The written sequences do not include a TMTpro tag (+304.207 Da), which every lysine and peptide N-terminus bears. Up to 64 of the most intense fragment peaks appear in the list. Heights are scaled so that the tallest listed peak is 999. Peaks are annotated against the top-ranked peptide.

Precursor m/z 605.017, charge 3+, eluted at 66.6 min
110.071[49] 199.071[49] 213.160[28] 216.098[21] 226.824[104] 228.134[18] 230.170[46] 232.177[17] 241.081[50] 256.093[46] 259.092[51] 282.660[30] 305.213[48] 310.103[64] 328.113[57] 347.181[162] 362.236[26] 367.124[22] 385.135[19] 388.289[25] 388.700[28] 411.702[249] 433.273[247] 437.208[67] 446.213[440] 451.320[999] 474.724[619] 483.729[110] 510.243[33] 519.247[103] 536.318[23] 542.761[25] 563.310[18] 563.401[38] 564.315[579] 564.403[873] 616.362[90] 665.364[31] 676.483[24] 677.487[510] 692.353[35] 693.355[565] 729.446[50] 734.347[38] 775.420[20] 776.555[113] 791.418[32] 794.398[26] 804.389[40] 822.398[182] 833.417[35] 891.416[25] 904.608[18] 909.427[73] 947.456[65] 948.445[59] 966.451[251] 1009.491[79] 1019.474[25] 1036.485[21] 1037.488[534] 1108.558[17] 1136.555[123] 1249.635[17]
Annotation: 451.320 -> y1, 564.403 -> y2, 677.487 -> y3, 776.555 -> y4, 904.608 -> y6, 362.236 -> b1, 433.273 -> b2, 564.315 -> b3, 693.355 -> b4, 822.398 -> b5, 909.427 -> b6, 966.451 -> b7, 1037.488 -> b8, 1136.555 -> b9, 1249.635 -> b10, 616.362 -> y9-18(2+), 804.389 -> b5-18, 891.416 -> b6-18, 948.445 -> b7-18, 1019.474 -> b8-18, 536.318 -> a3, 665.364 -> a4, 794.398 -> a5, 1009.491 -> a8, 1108.558 -> a9, 213.160 -> VL internal, 216.098 -> SGA internal, 228.134 -> GAV internal, 241.081 -> EE-18 internal, 259.092 -> EE internal, 305.213 -> intact tag
Proposed sequence: GAMEESGAVLIK (99%)
Monoisotopic mass: 1812.0312 Da
Bond coverage: 11 of 11
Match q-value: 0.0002
Measured neutral mass: 1812.029 Da
Order not shown by the fragments: none
Probably co-isolated: VPDIHNVALMEDR/3 at m/z 604.99, with 729.446 -> b4, 734.347 -> y6, 833.417 -> y7, 947.456 -> y8

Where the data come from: Proteins were digested with trypsin. Which instrument? Orbitrap Fusion Lumos.